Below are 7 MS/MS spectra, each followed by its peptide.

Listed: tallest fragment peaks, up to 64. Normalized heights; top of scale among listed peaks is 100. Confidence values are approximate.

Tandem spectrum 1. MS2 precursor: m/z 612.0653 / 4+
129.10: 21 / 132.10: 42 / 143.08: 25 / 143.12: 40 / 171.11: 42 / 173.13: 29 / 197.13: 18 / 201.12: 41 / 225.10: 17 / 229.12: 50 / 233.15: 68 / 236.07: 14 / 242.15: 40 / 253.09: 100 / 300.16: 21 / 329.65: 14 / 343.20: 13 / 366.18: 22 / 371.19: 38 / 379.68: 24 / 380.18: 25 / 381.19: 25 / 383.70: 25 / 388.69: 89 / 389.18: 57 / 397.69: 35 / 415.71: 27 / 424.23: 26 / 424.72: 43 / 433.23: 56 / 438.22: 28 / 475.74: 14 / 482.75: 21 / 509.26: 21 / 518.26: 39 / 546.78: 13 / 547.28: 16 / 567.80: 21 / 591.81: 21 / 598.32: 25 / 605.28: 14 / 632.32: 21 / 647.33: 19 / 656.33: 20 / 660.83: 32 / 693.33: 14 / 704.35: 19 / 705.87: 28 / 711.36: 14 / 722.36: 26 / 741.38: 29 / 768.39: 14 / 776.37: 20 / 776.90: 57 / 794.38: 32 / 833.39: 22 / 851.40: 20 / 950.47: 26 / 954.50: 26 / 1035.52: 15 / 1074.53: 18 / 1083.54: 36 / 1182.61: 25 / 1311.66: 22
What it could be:
* DHKPTNTVAAVEVENNKHVETL (prob. 0.99)
PTMs: none
Formula: C104H169N31O37
Observed mass: 2444.232 Da
Marked peaks:
- y(1), 132.10
- y(2), 233.15
- y(5), 598.32
- y(8), 954.50
- y(9), 1083.54
- y(10), 1182.61
- y(10)^2, 591.81
- y(11), 1311.66
- y(11)^2, 656.33
- y(12)^2, 705.87
- y(13)^2, 741.38
- y(14)^2, 776.90
- b(2), 253.09
- b(3), 381.19
- b(6), 693.33
- b(7), 794.38
- b(7)^2, 397.69
- b(9)^2, 482.75
- b(10), 1035.52
- b(10)^2, 518.26
- b(11)^2, 567.80
- b(12)^2, 632.32
- y(11)-H2O^2, 647.33
- y(14)-NH3^2, 768.39
- b(7)-H2O, 776.37
- b(7)-H2O^2, 388.69
- b(7)-NH3^2, 389.18
- b(8)-H2O^2, 438.22
- b(10)-H2O^2, 509.26
- a(2), 225.10
- int AA, 143.08
- int VA-CO, 143.12
- int VA, 171.11
- int TV-CO, 173.13
- int TV, 201.12
- int VE, 229.12
- int VAA, 242.15
- int AVE, 300.16
- int TVAA, 343.20
- int HVE, 366.18
- int AAVE, 371.19

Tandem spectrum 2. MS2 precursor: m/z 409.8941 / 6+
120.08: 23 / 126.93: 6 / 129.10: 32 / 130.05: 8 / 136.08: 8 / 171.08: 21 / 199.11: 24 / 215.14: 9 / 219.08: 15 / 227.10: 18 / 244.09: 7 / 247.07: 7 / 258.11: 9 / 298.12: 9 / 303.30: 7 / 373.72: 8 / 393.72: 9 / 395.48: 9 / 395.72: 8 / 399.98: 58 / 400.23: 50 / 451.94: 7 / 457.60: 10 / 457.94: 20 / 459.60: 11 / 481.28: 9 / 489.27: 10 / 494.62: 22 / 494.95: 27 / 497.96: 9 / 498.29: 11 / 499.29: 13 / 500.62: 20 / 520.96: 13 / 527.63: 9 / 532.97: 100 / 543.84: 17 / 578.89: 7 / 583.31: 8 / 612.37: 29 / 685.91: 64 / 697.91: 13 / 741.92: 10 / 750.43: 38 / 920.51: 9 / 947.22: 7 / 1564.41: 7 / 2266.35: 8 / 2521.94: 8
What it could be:
* DMKLQEIPEFHARKIVREKS (prob. 0.90)
PTMs: none
Formula: C108H180N32O31S
Observed mass: 2453.321 Da
Marked peaks:
- y(9)^2, 543.84
- y(10)^2, 612.37
- y(11)^2, 685.91
- y(11)^3, 457.60
- y(12)^2, 750.43
- y(12)^3, 500.62
- y(13)^3, 532.97
- b(2), 247.07
- y(12)-NH3^2, 741.92
- a(2), 219.08
- int KLQE, 499.29
- Imm-F, 120.08

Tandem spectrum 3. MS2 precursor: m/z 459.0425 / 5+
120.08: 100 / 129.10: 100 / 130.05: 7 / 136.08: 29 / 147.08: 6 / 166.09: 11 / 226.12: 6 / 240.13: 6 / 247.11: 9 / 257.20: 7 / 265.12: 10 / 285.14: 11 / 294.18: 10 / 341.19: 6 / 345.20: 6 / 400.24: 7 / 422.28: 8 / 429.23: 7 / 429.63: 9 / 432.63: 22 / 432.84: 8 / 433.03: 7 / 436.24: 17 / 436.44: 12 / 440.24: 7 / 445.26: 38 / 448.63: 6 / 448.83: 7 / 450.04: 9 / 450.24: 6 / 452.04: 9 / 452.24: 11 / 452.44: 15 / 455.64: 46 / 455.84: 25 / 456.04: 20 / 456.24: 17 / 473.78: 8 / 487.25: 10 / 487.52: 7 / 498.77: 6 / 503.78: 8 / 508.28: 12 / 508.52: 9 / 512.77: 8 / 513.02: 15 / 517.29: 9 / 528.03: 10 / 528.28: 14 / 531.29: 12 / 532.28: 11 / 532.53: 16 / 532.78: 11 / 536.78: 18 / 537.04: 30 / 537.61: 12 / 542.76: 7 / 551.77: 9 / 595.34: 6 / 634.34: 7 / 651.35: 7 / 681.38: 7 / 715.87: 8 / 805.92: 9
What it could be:
* DKKRKEEFKEYEMQKKF (prob. 0.90)
PTMs: none
Formula: C103H163N27O30S
Observed mass: 2290.176 Da
Marked peaks:
- y(1), 166.09
- y(2), 294.18
- y(3), 422.28
- y(5), 681.38
- y(5)^2, 341.19
- y(7)^2, 487.25
- y(8)^2, 551.77
- b(8)^2, 531.29
- b(9)^2, 595.34
- b(10)^3, 440.24
- b(12)^2, 805.92
- b(12)^3, 537.61
- y(8)-H2O^2, 542.76
- b(2)-H2O, 226.12
- b(10)-NH3^2, 651.35
- precursor-NH3^5, 455.64
- Imm-F, 120.08
- Imm-Y, 136.08
- precursor-NH3^5 iso1, 455.84
- precursor-NH3^5 iso2, 456.04
- precursor-NH3^5 iso3, 456.24

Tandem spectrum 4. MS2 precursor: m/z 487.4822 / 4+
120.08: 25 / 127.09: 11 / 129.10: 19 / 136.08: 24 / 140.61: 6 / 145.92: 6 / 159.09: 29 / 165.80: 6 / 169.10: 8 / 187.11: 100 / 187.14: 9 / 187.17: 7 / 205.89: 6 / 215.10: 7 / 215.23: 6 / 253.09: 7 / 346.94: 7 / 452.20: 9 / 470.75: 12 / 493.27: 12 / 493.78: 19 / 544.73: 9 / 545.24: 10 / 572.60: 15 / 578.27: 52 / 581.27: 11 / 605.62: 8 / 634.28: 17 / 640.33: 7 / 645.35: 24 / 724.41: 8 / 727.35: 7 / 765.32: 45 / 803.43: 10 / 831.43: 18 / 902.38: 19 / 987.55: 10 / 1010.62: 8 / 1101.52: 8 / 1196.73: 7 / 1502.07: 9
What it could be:
* DVVRNFQWHMERSQD (prob. 0.90)
PTMs: none
Formula: C83H123N27O26S
Observed mass: 1945.900 Da
Marked peaks:
- y(5), 634.28
- y(6), 765.32
- y(7), 902.38
- y(8)^2, 544.73
- y(12)^3, 545.24
- y(13)^3, 578.27
- b(2), 215.10
- a(2), 187.11
- Imm-F, 120.08
- Imm-W, 159.09

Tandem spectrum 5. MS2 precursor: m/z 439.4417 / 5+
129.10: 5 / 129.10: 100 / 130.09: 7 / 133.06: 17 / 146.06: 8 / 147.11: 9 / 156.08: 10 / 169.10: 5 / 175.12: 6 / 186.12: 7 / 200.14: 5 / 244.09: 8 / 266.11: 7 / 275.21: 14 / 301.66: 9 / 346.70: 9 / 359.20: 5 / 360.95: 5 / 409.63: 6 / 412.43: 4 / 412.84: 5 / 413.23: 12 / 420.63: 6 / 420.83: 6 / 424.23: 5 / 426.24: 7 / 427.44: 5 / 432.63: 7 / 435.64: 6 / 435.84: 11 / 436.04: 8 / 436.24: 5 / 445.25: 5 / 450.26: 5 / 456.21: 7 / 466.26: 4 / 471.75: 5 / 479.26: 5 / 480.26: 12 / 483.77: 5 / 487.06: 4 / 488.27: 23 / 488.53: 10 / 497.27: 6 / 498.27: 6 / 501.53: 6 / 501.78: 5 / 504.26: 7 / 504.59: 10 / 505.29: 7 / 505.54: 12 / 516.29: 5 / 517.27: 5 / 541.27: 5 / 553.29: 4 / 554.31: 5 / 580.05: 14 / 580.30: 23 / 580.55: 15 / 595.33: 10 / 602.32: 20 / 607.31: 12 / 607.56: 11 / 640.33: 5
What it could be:
* DQARPKGPNAAKASAKPDDKK (prob. 0.90)
PTMs: none
Formula: C92H157N31O31
Observed mass: 2192.172 Da
Marked peaks:
- y(1), 147.11
- y(2), 275.21
- y(5), 602.32
- y(5)^2, 301.66
- y(9)^2, 480.26
- b(2), 244.09
- b(19)^3, 640.33
- y(1)-H2O, 129.10
- y(1)-NH3, 130.09
- y(9)-NH3^2, 471.75
- precursor-H2O^5, 435.84
- precursor-NH3^5, 436.04

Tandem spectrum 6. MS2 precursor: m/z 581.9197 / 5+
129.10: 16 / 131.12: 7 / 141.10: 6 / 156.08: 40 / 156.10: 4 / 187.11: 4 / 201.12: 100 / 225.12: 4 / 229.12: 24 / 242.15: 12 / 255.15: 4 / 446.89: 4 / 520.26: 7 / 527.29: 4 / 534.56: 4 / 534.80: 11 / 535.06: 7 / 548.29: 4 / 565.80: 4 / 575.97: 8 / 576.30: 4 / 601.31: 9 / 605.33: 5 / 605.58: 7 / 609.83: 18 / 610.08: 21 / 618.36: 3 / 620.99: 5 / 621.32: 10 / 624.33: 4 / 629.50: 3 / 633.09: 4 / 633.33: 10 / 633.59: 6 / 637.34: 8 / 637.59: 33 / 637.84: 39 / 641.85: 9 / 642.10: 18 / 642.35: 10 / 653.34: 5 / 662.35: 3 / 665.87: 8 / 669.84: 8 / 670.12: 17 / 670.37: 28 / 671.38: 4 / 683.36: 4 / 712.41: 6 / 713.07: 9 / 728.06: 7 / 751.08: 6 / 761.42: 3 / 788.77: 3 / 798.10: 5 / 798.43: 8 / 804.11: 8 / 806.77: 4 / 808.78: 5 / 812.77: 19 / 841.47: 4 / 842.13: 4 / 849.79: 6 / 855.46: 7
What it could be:
* DIIQWDLRTGKKIHSVKEHTHQVH (prob. 0.90)
PTMs: none
Formula: C129H205N41O36
Observed mass: 2904.562 Da
Marked peaks:
- y(1), 156.08
- y(2), 255.15
- y(4), 520.26
- y(5), 621.32
- y(10)^2, 601.31
- y(11)^2, 669.84
- y(11)^3, 446.89
- y(13)^3, 527.29
- y(18)^3, 712.41
- y(20)^3, 812.77
- y(21)^3, 855.46
- b(2), 229.12
- a(2), 201.12

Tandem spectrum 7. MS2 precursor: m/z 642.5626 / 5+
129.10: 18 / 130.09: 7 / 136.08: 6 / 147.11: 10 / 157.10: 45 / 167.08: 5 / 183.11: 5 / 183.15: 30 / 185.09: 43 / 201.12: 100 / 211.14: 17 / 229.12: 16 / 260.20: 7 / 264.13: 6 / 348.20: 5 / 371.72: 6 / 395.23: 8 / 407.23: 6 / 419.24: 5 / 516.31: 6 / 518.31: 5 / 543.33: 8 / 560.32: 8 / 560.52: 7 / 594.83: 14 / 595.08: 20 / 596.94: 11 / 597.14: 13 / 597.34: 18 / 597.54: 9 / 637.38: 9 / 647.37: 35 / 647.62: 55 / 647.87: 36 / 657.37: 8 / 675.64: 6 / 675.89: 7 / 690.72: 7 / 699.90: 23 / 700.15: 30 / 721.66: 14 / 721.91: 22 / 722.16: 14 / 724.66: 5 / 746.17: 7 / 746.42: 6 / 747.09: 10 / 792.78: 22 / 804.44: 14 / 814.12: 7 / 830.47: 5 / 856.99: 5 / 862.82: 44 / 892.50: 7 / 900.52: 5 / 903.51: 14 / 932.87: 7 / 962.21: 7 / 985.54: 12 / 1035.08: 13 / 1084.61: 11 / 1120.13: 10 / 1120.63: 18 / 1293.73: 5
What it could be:
* DLPSPLPLHAVVWAPRADNKKVFNPWLK (prob. 0.99)
PTMs: none
Formula: C153H234N40O36
Observed mass: 3207.777 Da
Marked peaks:
- y(1), 147.11
- y(2), 260.20
- y(4), 543.33
- y(5), 657.37
- y(6), 804.44
- y(7), 903.51
- y(8)^2, 516.31
- y(10)^2, 637.38
- y(14)^2, 856.99
- y(15)^2, 892.50
- y(16)^2, 985.54
- y(17)^2, 1035.08
- y(18)^2, 1084.61
- y(19)^2, 1120.13
- y(19)^3, 747.09
- y(20)^3, 792.78
- y(21)^3, 830.47
- y(22)^2, 1293.73
- y(22)^3, 862.82
- y(23)^3, 900.52
- y(24)^3, 932.87
- y(26)^5, 596.94
- b(2), 229.12
- y(1)-H2O, 129.10
- y(1)-NH3, 130.09
- a(2), 201.12
- int PLH, 348.20
- int LPSP, 395.23
- int PLHA, 419.24
- int PLHAV, 518.31
- y(26)^5 iso1, 597.14
- y(26)^5 iso2, 597.34
- y(26)^5 iso3, 597.54
- y(19)^2 iso1, 1120.63

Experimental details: Organism(s): Trichoplusia ni. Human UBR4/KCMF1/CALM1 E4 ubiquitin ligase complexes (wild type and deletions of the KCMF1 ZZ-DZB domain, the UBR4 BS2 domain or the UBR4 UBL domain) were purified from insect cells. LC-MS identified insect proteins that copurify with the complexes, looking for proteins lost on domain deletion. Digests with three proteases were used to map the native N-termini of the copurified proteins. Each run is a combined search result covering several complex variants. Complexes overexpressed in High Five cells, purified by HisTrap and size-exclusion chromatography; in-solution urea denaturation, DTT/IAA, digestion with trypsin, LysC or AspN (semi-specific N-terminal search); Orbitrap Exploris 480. Experimental condition: strain: High Five cells; material: purified recombinant human UBR4/KCMF1/CALM1 complex with copurified insect proteins; extract: HisTrap affinity and size-exclusion purification. Digestion protease: Asp-N. The instrument was Orbitrap Exploris 480, and the fragmentation method was HCD.